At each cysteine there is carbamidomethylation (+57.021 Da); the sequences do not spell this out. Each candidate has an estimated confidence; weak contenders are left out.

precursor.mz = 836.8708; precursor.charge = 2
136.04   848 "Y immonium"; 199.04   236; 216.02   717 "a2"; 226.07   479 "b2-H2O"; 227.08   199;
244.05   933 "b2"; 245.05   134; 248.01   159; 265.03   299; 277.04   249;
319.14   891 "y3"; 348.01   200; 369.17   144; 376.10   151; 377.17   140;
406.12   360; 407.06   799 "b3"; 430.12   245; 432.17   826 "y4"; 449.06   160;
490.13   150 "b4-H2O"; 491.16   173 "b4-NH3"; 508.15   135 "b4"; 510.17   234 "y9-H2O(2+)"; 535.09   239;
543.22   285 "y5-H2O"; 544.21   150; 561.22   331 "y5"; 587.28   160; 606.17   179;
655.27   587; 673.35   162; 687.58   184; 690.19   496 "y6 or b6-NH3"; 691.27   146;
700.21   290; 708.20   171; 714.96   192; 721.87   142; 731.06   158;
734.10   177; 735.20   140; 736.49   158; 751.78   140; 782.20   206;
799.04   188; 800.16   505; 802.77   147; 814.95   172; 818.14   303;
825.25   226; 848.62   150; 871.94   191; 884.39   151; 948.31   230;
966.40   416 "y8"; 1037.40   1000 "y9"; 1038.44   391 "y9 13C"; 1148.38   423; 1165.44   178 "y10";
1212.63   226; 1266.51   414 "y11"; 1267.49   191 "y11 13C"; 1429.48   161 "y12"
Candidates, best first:
1. NEYTQAEFEEIGDK, firm
Mods: none
Elemental formula: C72H105N17O29
Error: +0.4 ppm
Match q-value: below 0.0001
Protein's organism: Trichodesmium erythraeum
Observed mass: 1671.727 Da
Order not shown by the fragments: N1-E2, E7-E9, G12-K14

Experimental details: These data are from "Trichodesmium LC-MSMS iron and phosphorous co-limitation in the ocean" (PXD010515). The biological source of the sample is Trichodesmium erythraeum IMS101. Recorded for this sample: strain: IMS101. The peptides come from proteins digested with trypsin. MS used: Orbitrap Fusion. Fragment m/z values are accurate only to about 0.5.